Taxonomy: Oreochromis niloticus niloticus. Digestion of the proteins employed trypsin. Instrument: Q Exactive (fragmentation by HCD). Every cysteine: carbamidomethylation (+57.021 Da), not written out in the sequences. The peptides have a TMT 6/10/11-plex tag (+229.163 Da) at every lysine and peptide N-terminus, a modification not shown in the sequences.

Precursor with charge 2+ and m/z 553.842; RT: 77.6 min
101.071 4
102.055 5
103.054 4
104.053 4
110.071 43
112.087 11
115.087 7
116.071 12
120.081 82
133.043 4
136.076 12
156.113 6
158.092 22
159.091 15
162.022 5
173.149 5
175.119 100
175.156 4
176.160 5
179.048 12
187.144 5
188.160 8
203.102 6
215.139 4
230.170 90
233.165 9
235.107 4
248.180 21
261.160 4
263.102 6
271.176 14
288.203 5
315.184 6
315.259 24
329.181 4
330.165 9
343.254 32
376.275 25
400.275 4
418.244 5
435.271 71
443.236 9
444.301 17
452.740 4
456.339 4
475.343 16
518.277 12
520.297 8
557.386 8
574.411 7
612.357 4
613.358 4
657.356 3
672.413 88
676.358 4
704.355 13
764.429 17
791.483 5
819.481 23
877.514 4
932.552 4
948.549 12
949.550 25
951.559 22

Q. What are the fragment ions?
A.
175.119,y1 +R
288.203,y2 +L
435.271,y3 +F
764.429,y6 +TLD
343.254,b1 +I
444.301,b2 +T
557.386,b3 +L
672.413,b4 +D
819.481,b5 +F
158.092,y1-17
271.176,y2-17
418.244,y3-17
315.259,a1
791.483,a5
187.144,internal-TL-28
215.139,internal-TL
233.165,internal-FL-28
235.107,internal-DF-28
261.160,internal-FL
263.102,internal-DF
330.165,internal-TLD
112.087,R-17 immonium
120.081,F immonium
230.170,cleaved tag

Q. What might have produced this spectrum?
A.
* ITLDFLR, probability 99%

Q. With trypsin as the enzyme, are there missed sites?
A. None.

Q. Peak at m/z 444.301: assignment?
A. The peak at m/z 444.301 belongs to b2, i.e. the first 2 residues (IT), charge 1+.

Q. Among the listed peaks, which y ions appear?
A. y1, y2, y3 and y6.

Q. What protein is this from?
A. B30.2/SPRY domain-containing protein (A0A669CKZ2), residues 260 to 266 (shared; other genes: 19).